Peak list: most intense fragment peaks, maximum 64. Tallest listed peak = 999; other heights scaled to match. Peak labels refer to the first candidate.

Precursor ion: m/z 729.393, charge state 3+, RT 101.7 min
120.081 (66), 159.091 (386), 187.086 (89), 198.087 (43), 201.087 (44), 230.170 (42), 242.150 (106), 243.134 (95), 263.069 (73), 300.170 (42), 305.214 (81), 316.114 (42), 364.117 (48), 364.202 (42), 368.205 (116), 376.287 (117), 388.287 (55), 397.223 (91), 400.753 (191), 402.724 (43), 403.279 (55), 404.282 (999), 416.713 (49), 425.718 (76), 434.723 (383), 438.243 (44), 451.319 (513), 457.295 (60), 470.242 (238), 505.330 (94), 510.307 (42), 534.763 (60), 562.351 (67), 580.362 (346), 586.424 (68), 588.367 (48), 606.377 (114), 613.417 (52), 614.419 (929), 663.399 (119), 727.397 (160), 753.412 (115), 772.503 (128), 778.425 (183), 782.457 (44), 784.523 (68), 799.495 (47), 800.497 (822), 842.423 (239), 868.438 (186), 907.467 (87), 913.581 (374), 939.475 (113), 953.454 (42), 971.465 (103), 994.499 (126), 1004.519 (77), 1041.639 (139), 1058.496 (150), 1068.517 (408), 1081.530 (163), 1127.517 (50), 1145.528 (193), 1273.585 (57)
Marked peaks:
404.282,b1
614.419,b3
800.497,b4
451.319,y1
159.091,imm. W
913.581,b5
580.362,y2
842.423,y4
1145.528,y7
778.425,y4-64
1081.530,y7-64
727.397,y3
1058.496,y6
1041.639,b6
772.503,a4
994.499,y6-64
663.399,y3-64
376.287,a1
242.150,internal-LQ
971.465,y5
397.223,internal-PLW
907.467,y5-64
305.214,whole tag
263.069,internal-DM(+15.99)
586.424,a3
562.351,y2-18
1273.585,y8
1127.517,y7-18
364.202,y3(2+)
953.454,y5-18
510.307,internal-PLWL
300.170,internal-LW
ID: (+304.21)-VPLWLQSSEDM(+15.99)EK(+304.21)
Probability correct: 0.99
Mods: a TMTpro tag on the N-terminus, oxidation on M11 and a TMTpro tag on K13
Theoretical neutral mass: 2185.1586 Da
Share of listed intensity explained: 69%
Bonds covered: 11 of 12
Order taken from the database: P2-L3

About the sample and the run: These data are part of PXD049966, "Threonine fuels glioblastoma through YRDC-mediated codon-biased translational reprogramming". Species sampled: Homo sapiens. Conditions of this sample: strain: GSC456; material: glioblastoma stem cells; health: glioblastoma; fraction: 04. The enzyme used for digestion was trypsin. The mass spectrometer used was Orbitrap Fusion Lumos, with HCD as the fragmentation method.